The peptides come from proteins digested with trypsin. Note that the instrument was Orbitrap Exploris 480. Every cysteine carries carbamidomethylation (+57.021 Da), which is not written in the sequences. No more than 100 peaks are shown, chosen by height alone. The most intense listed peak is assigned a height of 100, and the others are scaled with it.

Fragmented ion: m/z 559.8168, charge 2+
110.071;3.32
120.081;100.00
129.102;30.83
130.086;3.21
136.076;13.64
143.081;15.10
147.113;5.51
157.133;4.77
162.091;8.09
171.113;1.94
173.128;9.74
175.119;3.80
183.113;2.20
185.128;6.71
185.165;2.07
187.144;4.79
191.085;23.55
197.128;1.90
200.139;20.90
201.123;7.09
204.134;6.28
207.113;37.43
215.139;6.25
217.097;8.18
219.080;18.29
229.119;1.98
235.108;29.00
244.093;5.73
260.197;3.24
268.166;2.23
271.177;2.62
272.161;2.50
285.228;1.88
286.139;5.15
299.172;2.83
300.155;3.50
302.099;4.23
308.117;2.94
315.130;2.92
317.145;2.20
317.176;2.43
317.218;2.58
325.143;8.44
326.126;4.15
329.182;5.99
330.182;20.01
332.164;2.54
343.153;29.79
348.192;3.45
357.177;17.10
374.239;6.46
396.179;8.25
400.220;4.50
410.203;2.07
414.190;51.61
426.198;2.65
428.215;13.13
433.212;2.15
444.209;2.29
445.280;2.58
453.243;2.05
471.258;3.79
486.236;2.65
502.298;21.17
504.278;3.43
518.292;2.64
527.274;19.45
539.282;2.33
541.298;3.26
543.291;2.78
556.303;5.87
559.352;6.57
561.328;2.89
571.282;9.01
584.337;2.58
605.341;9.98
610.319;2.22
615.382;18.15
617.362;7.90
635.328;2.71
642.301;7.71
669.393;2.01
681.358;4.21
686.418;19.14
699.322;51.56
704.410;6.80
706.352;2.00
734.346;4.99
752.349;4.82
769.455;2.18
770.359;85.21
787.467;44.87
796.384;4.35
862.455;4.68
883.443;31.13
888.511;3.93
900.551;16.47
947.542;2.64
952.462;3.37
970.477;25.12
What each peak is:
147.113 y1+
204.134 y2+
317.218 y3+
374.239 y4+
445.280 y5+
502.298 y6+
615.382 y7+
686.418 y8+
787.467 y9+
900.551 y10+
219.080 b2+
332.164 b3+
433.212 b4+
129.102 y1-H2O+
130.086 y1-NH3+
669.393 y8-NH3+
769.455 y9-H2O+
486.236 b5-H2O+
191.085 a2+
Interpretation: SMITAIGAGIGK (99%)
Formula: C48H87N13O15S; Theoretical neutral mass: 1117.6165 Da; Backbone bonds with an ion: 10 of 11; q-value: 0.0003; Observed mass: 1117.619 Da; Residues whose order the peaks leave open: S1-M2